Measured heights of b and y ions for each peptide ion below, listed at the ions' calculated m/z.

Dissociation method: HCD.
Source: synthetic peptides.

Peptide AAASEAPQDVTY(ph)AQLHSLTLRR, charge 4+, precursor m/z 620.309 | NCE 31
143.081 = 24 = b2
175.119 = 5 = y1
214.119 = 8 = b3
301.151 = 2 = b4
373.238 = 2 = y6²⁺
430.193 = 4 = b5
441.767 = 3 = y7²⁺
498.309 = 2 = y8²⁺
501.230 = 3 = b6
513.599 = 5 = y12³⁺
546.622 = 5 = y13³⁺
562.338 = 3 = y9²⁺
597.857 = 9 = y10²⁺
660.002 = 100 = y16³⁺
683.681 = 16 = y17³⁺
719.372 = 12 = y11²⁺
745.468 = 2 = y6
769.896 = 38 = y12²⁺
819.430 = 20 = y13²⁺
841.369 = 1 = b9
876.943 = 40 = y14²⁺
882.527 = 2 = y7
989.499 = 43 = y16²⁺
1025.017 = 6 = y17²⁺

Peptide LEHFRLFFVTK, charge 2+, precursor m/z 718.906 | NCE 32
147.113 = 50 = y1
248.160 = 94 = y2
347.229 = 22 = y3
380.193 = 19 = b3
398.727 = 9 = b6²⁺
472.261 = 41 = b7²⁺
494.297 = 12 = y4
545.795 = 100 = b8²⁺
595.329 = 38 = b9²⁺
597.843 = 66 = y9²⁺
645.853 = 22 = b10²⁺
662.364 = 12 = y10²⁺
683.362 = 19 = b5
796.446 = 16 = b6
910.551 = 9 = y7
943.515 = 34 = b7
1057.619 = 16 = y8
1090.583 = 62 = b8
1189.652 = 62 = b9
1290.699 = 16 = b10

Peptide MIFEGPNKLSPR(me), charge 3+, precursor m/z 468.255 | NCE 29
189.135 = 2 = y1
245.132 = 9 = b2
286.187 = 4 = y2
373.219 = 10 = y3
413.251 = 7 = y7²⁺
441.761 = 41 = y8²⁺
486.303 = 12 = y4
506.283 = 14 = y9²⁺
579.817 = 100 = y10²⁺
614.398 = 4 = y5
636.359 = 29 = y11²⁺
728.441 = 2 = y6
825.494 = 4 = y7
882.516 = 8 = y8
1011.558 = 2 = y9

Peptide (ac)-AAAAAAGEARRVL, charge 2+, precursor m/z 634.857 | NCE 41
185.092 = 100 = b2
231.170 = 1 = y2
256.129 = 98 = b3
327.166 = 48 = b4
387.271 = 7 = y3
398.203 = 12 = b5
400.741 = 1 = y7²⁺
436.259 = 2 = y8²⁺
469.241 = 2 = b6
471.778 = 3 = y9²⁺
507.296 = 3 = y10²⁺
519.776 = 5 = b11²⁺
542.815 = 3 = y11²⁺
569.310 = 1 = b12²⁺
614.410 = 3 = y5
800.474 = 3 = y7
871.511 = 3 = y8
942.548 = 4 = y9
1013.585 = 3 = y10
1084.622 = 1 = y11

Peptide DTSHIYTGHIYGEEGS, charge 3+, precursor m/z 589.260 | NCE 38
106.050 = 90 = y1
163.071 = 43 = y2
217.082 = 6 = b2
441.173 = 56 = b4
506.728 = 100 = b9²⁺
554.257 = 41 = b5
563.270 = 14 = b10²⁺
644.801 = 4 = b11²⁺
673.312 = 8 = b12²⁺
717.320 = 13 = b6
737.833 = 4 = b13²⁺
818.368 = 7 = b7
875.389 = 34 = b8
1012.448 = 23 = b9
1125.532 = 4 = b10

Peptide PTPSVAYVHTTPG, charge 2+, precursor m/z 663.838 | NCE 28
173.092 = 100 = y2
199.108 = 71 = b2
274.140 = 14 = y3
383.193 = 3 = b4
476.748 = 4 = b9²⁺
482.261 = 5 = b5
512.246 = 22 = y5
527.272 = 6 = b10²⁺
553.298 = 4 = b6
564.788 = 79 = y11²⁺
577.796 = 6 = b11²⁺
611.315 = 10 = y6
615.312 = 8 = y12²⁺
774.378 = 9 = y7
815.430 = 3 = b8
845.415 = 19 = y8
944.484 = 13 = y9
952.489 = 5 = b9
1031.516 = 13 = y10
1053.536 = 5 = b10
1128.568 = 48 = y11
1154.584 = 7 = b11

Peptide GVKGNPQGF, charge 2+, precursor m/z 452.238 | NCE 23
157.097 = 12 = b2
166.086 = 45 = y1
223.108 = 98 = y2
277.158 = 8 = b6²⁺
285.192 = 4 = b3
341.188 = 26 = b7²⁺
342.214 = 2 = b4
351.166 = 4 = y3
369.698 = 38 = b8²⁺
423.727 = 1 = y8²⁺
448.219 = 58 = y4
456.257 = 80 = b5
553.309 = 6 = b6
619.283 = 6 = y6
681.368 = 100 = b7
738.389 = 34 = b8
747.378 = 33 = y7

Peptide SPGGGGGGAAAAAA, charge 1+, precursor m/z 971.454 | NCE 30
470.199 = 7 = b7
527.221 = 23 = b8
598.258 = 84 = b9
669.295 = 100 = b10
740.332 = 83 = b11
787.369 = 7 = y12
811.369 = 75 = b12
882.406 = 39 = b13
884.422 = 22 = y13